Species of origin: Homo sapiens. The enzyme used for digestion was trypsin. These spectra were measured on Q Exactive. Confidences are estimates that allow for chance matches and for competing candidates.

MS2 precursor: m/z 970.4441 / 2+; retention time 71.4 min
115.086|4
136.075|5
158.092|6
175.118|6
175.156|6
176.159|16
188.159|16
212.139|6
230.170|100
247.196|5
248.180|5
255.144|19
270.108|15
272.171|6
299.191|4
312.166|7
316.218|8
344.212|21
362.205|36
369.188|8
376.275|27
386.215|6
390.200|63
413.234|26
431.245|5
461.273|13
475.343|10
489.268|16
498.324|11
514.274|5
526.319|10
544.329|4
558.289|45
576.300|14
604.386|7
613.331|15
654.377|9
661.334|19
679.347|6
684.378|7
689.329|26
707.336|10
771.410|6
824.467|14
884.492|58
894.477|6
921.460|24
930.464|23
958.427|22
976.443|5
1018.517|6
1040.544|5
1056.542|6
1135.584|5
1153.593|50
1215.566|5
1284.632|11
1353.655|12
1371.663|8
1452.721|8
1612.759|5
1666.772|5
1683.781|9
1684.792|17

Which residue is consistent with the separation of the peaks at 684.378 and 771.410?
The match is serine (S): gap 87.032, residue mass 87.032.

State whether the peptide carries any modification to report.
Yes, it is modified: a TMT 6/10/11-plex tag on the N-terminus, carbamidomethylation on C1 and phosphorylation on S3.

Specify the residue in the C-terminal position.
Arginine (R)

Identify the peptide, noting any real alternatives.
[TMT6plex]-C[Carbamidomethyl]VS[Phospho]MPGDISGLQGGPR - 99%

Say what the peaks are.
175.118	y1
272.171	y2
386.215	y4
514.274	y5
684.378	y7
771.410	y8
884.492	y9
1056.542	y11
1153.593	y12
1284.632	y13
390.200	b1
489.268	b2
158.092	y1-17
255.144	y2-17
312.166	y3-17
369.188	y4-17
1135.584	y12-18
1353.655	y14-98
1452.721	y15-98
558.289	b3-98
689.329	b4-98
958.427	b7-98
1215.566	b10-98
362.205	a1
461.273	a2
921.460	precursor-98^2
270.108	PGD internal
230.170	tag ion